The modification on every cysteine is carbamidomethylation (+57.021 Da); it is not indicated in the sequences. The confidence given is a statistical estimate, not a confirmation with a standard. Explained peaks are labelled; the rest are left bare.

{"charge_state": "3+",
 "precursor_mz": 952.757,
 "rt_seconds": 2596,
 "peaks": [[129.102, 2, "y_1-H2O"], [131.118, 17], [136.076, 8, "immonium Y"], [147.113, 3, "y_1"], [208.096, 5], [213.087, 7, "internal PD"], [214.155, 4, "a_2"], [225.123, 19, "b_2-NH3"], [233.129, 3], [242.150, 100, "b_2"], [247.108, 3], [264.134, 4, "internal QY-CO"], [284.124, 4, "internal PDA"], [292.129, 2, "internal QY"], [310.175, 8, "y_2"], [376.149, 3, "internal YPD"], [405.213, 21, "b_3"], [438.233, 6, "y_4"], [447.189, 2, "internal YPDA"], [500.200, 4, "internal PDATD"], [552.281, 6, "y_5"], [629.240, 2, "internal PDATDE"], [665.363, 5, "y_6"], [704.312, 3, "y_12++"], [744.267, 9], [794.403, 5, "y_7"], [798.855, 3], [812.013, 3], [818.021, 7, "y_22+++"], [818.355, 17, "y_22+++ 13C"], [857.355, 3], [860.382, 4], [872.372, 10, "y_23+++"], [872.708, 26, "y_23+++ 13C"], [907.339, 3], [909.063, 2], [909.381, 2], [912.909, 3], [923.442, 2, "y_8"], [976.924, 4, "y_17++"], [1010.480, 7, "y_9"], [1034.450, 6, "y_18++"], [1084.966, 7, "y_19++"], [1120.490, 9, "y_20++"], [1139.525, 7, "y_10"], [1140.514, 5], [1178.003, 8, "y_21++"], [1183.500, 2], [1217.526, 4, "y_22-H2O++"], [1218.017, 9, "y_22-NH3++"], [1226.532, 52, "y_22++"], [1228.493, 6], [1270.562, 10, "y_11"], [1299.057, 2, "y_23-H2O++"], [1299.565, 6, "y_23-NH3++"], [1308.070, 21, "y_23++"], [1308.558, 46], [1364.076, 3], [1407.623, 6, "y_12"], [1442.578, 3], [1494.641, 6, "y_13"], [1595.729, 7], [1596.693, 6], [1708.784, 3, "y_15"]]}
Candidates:
1. IQYPDATDEDITSHMESEELNGAYK, high
Monoisotopic mass: 2855.2443 Da
Bond coverage: 20 of 24
Protein: Osteopontin (SPP1, P10451)
Residues: 179-203
Organism: Homo sapiens
Order not fixed by the main ion series: I1-Q2, E9-D10, I11-T12, G22-A23

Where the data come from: Sampled organism(s): Homo sapiens. The fragmentation method was HCD.